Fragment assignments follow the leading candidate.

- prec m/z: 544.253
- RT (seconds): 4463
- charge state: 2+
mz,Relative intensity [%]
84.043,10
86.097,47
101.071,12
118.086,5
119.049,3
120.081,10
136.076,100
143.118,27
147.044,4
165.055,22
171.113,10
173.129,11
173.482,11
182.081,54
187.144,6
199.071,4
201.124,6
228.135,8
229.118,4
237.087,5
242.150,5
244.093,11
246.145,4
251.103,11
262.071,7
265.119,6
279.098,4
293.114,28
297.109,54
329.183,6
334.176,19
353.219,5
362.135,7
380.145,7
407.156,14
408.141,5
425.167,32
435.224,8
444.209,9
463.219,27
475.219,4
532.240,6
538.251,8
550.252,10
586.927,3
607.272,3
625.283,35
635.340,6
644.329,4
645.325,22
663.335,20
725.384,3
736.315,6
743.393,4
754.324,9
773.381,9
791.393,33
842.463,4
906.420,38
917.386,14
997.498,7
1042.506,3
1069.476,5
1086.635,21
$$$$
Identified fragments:
84.043,immonium E-H2O
86.097,immonium L/I
101.071,immonium Q
136.076,immonium Y
143.118,a2
171.113,b2
173.129,internal-SI-CO
182.081,y1
201.124,internal-SI
242.150,internal-IQ
244.093,internal-QD
265.119,internal-YE-CO
279.098,y2-H2O
293.114,internal-YE
297.109,y2
329.183,internal-SIQ
334.176,b3
362.135,internal-YES-H2O
380.145,internal-YES
407.156,y3-H2O
408.141,y3-NH3
425.167,y3
435.224,a4
444.209,internal-SIQD
463.219,b4
532.240,b5-H2O
538.251,y4
550.252,b5
607.272,y5-H2O
625.283,y5
635.340,a6
645.325,b6-H2O
663.335,b6
736.315,y6-H2O
754.324,y6
773.381,b7-H2O
791.393,b7
906.420,b8
917.386,y7
Sequences that fit:
* GLYESIQDY | 99%
Mods: none
Molecular formula: C49H70N10O18
Explained intensity: 81%
Cleavages seen: 7 of 8

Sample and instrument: Derived from Homo sapiens. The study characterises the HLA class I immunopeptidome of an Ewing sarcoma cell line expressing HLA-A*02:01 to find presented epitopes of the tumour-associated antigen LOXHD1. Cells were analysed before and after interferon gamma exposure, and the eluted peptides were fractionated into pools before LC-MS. No enzymatic digestion preceded the measurement of these peptides. MS instrument: Orbitrap Fusion.